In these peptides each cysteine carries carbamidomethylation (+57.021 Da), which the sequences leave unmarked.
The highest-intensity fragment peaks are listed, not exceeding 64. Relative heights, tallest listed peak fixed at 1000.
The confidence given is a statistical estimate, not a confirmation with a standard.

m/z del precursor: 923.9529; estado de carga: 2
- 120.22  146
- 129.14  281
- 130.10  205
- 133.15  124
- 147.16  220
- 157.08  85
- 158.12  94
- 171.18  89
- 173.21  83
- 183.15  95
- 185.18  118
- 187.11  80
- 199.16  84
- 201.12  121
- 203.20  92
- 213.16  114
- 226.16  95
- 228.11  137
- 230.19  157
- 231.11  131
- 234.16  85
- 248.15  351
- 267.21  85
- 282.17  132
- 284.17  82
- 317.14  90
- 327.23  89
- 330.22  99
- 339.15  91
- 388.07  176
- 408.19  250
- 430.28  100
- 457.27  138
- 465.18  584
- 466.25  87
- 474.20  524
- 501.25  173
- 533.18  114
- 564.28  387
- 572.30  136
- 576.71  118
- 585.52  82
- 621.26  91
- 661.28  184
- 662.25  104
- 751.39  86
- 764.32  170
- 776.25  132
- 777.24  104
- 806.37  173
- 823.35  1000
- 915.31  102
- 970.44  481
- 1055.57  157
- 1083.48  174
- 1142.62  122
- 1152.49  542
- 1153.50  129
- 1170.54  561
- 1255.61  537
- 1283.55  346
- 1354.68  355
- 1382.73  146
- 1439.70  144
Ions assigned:
  147.16 y1 +K
  248.15 y2 +T
  408.19 y3 +C
  465.18 y4 +G
  564.28 y5 +V
  764.32 y7 +SI
  474.20 b4
  621.26 b5 +F
  823.35 b7 +SD
  970.44 b8 +F
  1083.48 b9 +L
  1170.54 b10 +S
  1283.55 b11 +I
  1382.73 b12 +V
  1439.70 b13 +G
  457.27 b4-NH3
  806.37 b7-NH3
  1152.49 b10-H2O
  129.14 a1
  1255.61 a11
  1354.68 a12
  230.19 a2 or y2-H2O
  120.22 F immonium
  466.25 y4 isotope
Best hit: RTTDFSDFLSIVGCTK
Certainty: very high
Chemical formula: C80H127N21O27S | Monoisotopic mass: 1845.8931 Da | Precursor error: -1.0 ppm | Backbone bonds with an ion: 11 of 15 | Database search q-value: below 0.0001 | Order not shown by the fragments: R1-D4, S6-D7

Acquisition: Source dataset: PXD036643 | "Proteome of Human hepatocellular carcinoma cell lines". Taxonomy: Homo sapiens. Conditions of this sample: run type: fraction series; strain: HCCLM3; material: cultured cells; health: hepatocellular carcinoma; medium: DMEM with 10% fetal bovine serum; extract: whole-cell lysate tryptic peptides, high-pH reversed-phase fractionated; fraction: 1. Proteins were proteolysed with trypsin. The mass spectrometer used was Q Exactive HF, with HCD as the fragmentation method. Low-resolution MS/MS; allow 0.5 m/z on fragment masses.